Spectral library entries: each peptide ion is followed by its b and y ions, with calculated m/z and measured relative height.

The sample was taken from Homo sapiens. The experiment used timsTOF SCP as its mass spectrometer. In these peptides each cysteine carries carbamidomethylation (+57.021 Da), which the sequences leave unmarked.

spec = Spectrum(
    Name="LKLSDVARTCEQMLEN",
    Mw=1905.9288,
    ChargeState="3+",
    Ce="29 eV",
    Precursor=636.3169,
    masses=[701.361, 557.329, 823.424, 572.811, 637.332, 262.103, 1273.657, 766.882, 887.945, 355.270, 883.536],
    heights=[100, 83, 57, 51, 43, 39, 33, 31, 26, 22, 14],
    ion=["b12++", "b5", "b14++", "b10++", "b11++", "y2", "b11", "b13++", "b15++", "b3", "b8"]
)

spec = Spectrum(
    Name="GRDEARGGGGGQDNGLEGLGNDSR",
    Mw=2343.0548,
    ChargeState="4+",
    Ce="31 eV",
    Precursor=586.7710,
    masses=[485.726, 566.273, 813.864, 692.801, 457.215, 549.755, 607.269, 664.290, 377.178, 400.194, 847.390, 1017.496, 331.167, 262.151, 842.375, 428.705, 685.338, 548.242, 718.348, 329.157, 661.326, 960.474, 749.343, 458.199, 491.221, 529.237],
    heights=[100, 87, 76, 68, 66, 64, 57, 57, 56, 54, 54, 54, 49, 47, 43, 43, 39, 38, 38, 35, 33, 32, 26, 26, 17, 16],
    ion=["b11++", "y11++", "b17++", "b15++", "b10++", "b12++", "b13++", "b14++", "y3", "b8++", "y8", "y10", "y6++", "y2", "b18++", "b9++", "b6", "y5", "y7", "b3", "y6", "y9", "b16++", "b4", "y4", "b5"]
)

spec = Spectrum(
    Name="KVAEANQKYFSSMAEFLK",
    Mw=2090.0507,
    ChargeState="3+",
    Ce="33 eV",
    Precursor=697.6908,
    masses=[516.777, 738.385, 371.198, 456.728, 916.438, 435.246, 613.330, 842.904, 932.451, 869.484, 299.208, 832.411, 981.985, 228.171, 536.308, 741.389, 633.828, 407.265, 428.250, 499.287, 896.932, 1222.581, 607.345, 1032.547, 912.450, 742.864, 1059.518, 739.871, 825.417, 590.311, 1350.676],
    heights=[100, 80, 73, 55, 47, 45, 45, 44, 43, 41, 39, 38, 38, 37, 36, 35, 33, 33, 33, 33, 30, 28, 27, 26, 24, 22, 17, 16, 14, 13, 6],
    ion=["b9++", "y6", "b7++", "y8++", "b16++", "b8++", "b6", "b15++", "y16++", "b8", "b3", "y14++", "y17++", "b2", "y4", "b7", "b11++", "y3", "b4", "b5", "y15++", "y10", "y5", "b9", "y8", "b13++", "y9", "y12++", "y7", "b10++", "y11"]
)

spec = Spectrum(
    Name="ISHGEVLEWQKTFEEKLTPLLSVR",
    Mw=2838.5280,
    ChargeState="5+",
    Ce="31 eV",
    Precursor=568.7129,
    masses=[338.182, 474.303, 361.219, 587.388, 684.440, 736.399, 623.315, 395.204, 766.938, 898.572, 524.246, 785.488],
    heights=[100, 92, 71, 67, 64, 59, 57, 56, 56, 38, 24, 24],
    ion=["b3", "y4", "y3", "y5", "y6", "b7", "b6", "b4", "y13++", "y8", "b5", "y7"]
)

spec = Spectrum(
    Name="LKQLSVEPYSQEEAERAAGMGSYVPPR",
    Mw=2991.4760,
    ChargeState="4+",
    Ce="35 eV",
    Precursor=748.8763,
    masses=[369.224, 448.266, 695.848, 529.798, 860.410, 795.888, 801.904, 967.955, 1058.588, 631.356, 775.410, 798.472, 468.293, 979.995, 637.343, 570.361, 718.388, 866.425, 1049.487, 272.172, 669.429, 731.367, 370.245, 483.329],
    heights=[100, 96, 57, 56, 49, 47, 47, 47, 45, 42, 39, 37, 36, 36, 33, 33, 33, 32, 30, 26, 25, 24, 16, 7],
    ion=["y3", "b8++", "y13++", "b9++", "y16++", "y15++", "b14++", "y18++", "b9", "y5", "y7", "b7", "y4", "b17++", "b11++", "b5", "y6", "b15++", "y19++", "y2", "b6", "y14++", "b3", "b4"]
)

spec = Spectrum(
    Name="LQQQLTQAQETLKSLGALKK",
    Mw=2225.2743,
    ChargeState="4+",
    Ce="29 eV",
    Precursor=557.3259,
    masses=[498.267, 370.208, 529.850, 757.949, 242.150, 459.329, 516.350, 275.208, 611.351, 594.372, 808.473, 658.401, 693.919, 844.561, 712.399, 716.466, 629.434, 1039.553, 388.292, 840.457, 1187.736],
    heights=[100, 89, 83, 79, 73, 70, 66, 65, 63, 57, 55, 52, 50, 49, 31, 25, 23, 21, 18, 17, 8],
    ion=["b4", "b3", "y10++", "y14++", "b2", "y4", "y5", "y2", "b5", "y11++", "y15++", "y12++", "y13++", "y8", "b6", "y7", "y6", "b9", "y3", "b7", "y11"]
)

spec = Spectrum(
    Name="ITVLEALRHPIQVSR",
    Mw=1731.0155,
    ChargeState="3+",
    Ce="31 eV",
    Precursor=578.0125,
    masses=[653.373, 709.915, 759.449, 418.741, 215.139, 517.311, 588.852, 489.278, 602.362, 553.333, 361.219, 314.207, 809.973, 896.556, 262.151, 245.143, 556.334, 699.415, 1033.615, 350.211, 627.371, 686.409, 836.474, 496.791],
    heights=[100, 72, 72, 54, 47, 47, 44, 43, 38, 36, 32, 32, 32, 29, 26, 25, 23, 23, 21, 19, 16, 15, 11, 6],
    ion=["y11++", "y12++", "y13++", "y7++", "b2", "b9++", "y10++", "y4", "y5", "y9++", "y3", "b3", "y14++", "b8", "y2", "y4++", "b5", "y6", "b9", "y6++", "b6", "b12++", "y7", "y8++"]
)